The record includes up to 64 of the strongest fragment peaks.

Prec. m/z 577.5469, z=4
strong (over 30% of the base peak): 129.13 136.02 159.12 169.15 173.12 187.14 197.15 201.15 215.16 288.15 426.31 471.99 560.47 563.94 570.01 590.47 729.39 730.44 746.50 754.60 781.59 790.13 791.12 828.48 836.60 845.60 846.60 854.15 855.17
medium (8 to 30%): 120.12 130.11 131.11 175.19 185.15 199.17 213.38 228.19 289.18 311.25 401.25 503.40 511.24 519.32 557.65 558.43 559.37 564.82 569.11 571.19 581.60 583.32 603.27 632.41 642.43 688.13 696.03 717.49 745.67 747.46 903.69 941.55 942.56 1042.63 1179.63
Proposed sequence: TGELTVQANTLHTLVSTDHNR (99%)
Chemical formula: C96H159N31O35 | Calculated monoisotopic mass: 2306.1615 Da | Share of listed intensity explained: 36% | Cleavages seen: 14 of 20 | Protein match: L-type lectin-like domain-containing protein (A0A913WY33) | Position in protein: 335-355 | Taxon: Exaiptasia diaphana | Stretches of unproven order: T1-G2, Q7-A8, N9-L11, V15-S16, T17-D18
Matched peaks: a2 = 131.11, b2 = 159.12, y1 = 175.19, b3 = 288.15, y2 = 289.18, b4 = 401.25, y3 = 426.31, y13+++ = 503.40, y15+++ = 570.01, b6-H2O = 583.32, y10++ = 590.47, y5 = 642.43, y6 or b7 = 729.39, y13-H2O++ = 745.67, y13++ = 754.60, y14++ or b15++ = 790.13, y7 = 828.48, y15++ = 854.15, y16++ = 903.69, y8 = 941.55, y9 = 1042.63, y10 = 1179.63

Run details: Sample: Exaiptasia diaphana. The protease used was trypsin. Which instrument and fragmentation? Orbitrap Fusion Lumos and HCD. Fragment tolerance: 0.5 m/z.